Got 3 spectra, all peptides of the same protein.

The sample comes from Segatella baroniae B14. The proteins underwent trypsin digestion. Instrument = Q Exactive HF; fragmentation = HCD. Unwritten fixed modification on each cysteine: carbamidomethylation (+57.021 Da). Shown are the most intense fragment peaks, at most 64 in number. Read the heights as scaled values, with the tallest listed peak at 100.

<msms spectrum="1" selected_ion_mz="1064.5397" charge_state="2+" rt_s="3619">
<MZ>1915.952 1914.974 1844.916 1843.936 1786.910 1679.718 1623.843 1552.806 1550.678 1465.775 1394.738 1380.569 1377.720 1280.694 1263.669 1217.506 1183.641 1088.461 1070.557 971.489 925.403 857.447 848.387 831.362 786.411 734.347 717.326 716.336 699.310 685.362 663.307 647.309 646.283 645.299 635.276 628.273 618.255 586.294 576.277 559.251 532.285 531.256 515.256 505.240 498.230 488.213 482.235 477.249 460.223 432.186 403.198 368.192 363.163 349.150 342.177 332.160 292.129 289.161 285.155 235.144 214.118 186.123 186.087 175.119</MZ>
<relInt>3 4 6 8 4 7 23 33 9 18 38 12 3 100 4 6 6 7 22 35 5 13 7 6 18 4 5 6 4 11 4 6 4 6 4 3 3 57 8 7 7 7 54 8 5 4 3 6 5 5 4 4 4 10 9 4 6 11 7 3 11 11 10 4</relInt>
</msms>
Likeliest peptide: NVAGYASANPIVNATVAPENR [99%]
What each peak is:
175.12  y1
186.09  AN internal
186.12  a2
214.12  b2
285.16  b3
289.16  y2
292.13  AGY internal
342.18  b4
363.16  AGYA internal
488.21  b5-NH3
498.23  y4-NH3
505.24  b5
515.26  y4
559.25  b6-NH3
576.28  b6
586.29  y5
645.30  b7-H2O
646.28  b7-NH3
663.31  b7
685.36  y6
716.34  b8-H2O
717.33  b8-NH3
734.35  b8
786.41  y7
831.36  b9-NH3
848.39  b9
857.45  y8
971.49  y9
1070.56  y10
1183.64  y11
1263.67  y12-NH3
1280.69  y12
1377.72  y13-NH3
1394.74  y13
1465.78  y14
1552.81  y15
1623.84  y16
1786.91  y17
1843.94  y18
1914.97  y19

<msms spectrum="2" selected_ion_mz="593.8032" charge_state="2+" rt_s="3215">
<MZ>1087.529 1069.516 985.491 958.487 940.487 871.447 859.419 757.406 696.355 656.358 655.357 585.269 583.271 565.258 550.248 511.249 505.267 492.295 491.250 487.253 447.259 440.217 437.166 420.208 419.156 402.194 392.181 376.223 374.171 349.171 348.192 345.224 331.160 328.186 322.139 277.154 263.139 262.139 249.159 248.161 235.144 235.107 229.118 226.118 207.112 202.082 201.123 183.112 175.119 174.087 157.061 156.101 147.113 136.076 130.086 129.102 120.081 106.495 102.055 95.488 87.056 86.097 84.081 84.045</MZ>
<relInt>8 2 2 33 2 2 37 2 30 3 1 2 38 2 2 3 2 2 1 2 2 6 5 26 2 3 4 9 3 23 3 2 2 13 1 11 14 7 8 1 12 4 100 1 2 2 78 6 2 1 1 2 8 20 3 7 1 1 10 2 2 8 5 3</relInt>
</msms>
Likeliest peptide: VEVYLYASDK [99%]
What each peak is:
84.05  imm E-H2O
84.08  imm K-NH3
86.10  imm L/I
102.06  imm E
129.10  y1-H2O
130.09  y1-NH3
136.08  imm Y
147.11  y1
201.12  a2
207.11  YA-CO internal
229.12  b2
235.11  YA internal
235.14  VY-CO internal
249.16  YL-CO internal
262.14  y2
263.14  VY internal
277.15  YL internal
322.14  YAS internal
328.19  b3
331.16  y3-H2O
348.19  LYA internal
349.17  y3
374.17  EVY-H2O internal
376.22  VYL internal
392.18  EVY internal
402.19  y4-H2O
420.21  y4
437.17  YASD internal
440.22  YLY internal
491.25  b4
505.27  EVYL internal
565.26  y5-H2O
583.27  y5
696.36  y6
859.42  y7
958.49  y8
1069.52  y9-H2O
1087.53  y9

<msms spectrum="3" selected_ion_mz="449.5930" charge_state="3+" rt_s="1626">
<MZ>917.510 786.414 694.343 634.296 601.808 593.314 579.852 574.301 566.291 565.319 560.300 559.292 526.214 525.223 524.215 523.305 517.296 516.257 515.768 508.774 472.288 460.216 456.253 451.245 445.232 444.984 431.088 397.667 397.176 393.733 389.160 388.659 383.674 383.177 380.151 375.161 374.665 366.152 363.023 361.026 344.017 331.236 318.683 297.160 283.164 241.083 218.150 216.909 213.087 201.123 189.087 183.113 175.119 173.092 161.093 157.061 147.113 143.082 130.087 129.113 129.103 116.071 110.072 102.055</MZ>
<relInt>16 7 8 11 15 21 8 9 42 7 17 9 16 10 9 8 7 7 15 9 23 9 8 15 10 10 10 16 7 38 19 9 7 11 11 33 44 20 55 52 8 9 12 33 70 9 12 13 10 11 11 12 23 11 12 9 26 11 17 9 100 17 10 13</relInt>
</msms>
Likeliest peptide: STLKSAAKNDLAK [99%]
What each peak is:
129.10  y1-H2O
130.09  y1-NH3
147.11  y1
161.09  a2
189.09  b2
201.12  y2-NH3
218.15  y2
331.24  y3
508.77  b10++
517.30  b5
523.31  y10++
560.30  y5
565.32  b11++
579.85  y11++
917.51  y9

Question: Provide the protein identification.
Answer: Immunogenic 23 kDa lipoprotein PG3 (PBR_1942, D8DWB4).

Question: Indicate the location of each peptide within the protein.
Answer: STLKSAAKNDLAK (120-132), NVAGYASANPIVNATVAPENR (187-207), VEVYLYASDK (209-218).

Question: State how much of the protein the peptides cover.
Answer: The sequence coverage is 44 of 229 residues, equal to 19%.